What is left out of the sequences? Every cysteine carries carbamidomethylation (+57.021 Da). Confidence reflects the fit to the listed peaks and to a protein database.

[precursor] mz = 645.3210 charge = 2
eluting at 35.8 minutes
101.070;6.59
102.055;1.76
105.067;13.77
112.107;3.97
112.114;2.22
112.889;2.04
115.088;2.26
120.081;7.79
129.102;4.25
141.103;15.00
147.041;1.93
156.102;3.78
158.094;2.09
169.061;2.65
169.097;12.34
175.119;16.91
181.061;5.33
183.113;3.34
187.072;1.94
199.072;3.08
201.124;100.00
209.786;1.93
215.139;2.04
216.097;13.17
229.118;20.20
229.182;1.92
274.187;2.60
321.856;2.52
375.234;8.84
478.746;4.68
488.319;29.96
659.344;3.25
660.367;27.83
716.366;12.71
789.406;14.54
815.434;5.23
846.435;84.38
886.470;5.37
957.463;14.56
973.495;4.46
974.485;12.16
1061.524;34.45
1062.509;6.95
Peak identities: 175.119: y1 +R, 274.187: y2 +V, 375.234: y3 +T, 488.319: y4 +L, 660.367: y6 +GD, 789.406: y7 +E, 846.435: y8 +G, 974.485: y9 +Q, 1061.524: y10 +S, 229.118: b2 +DI, 158.094: y1-NH3, 957.463: y9-NH3, 478.746: y9-H2O^2, 201.124: a2, 169.061: GE-H2O internal, 187.072: GE internal, 215.139: LT internal, 216.097: SQ internal, 101.070: imm Q, 102.055: imm E
Suggested sequence: DISQGEGDLTVR - confident, 99%
Chemical formula: C52H88N16O22; Precursor mass error: +1.2 ppm; Share of listed intensity explained: 76%; Cleavages seen: 9 of 11; Precursor neutral mass: 1288.627 Da; Residues whose order the peaks leave open: D1-I2, G7-D8

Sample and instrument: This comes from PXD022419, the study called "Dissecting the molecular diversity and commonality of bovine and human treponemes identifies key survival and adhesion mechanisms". Conditions of this sample: organism: Treponema pedis; material: cell pellet. The proteins were cleaved with trypsin. MS instrument: Q Exactive.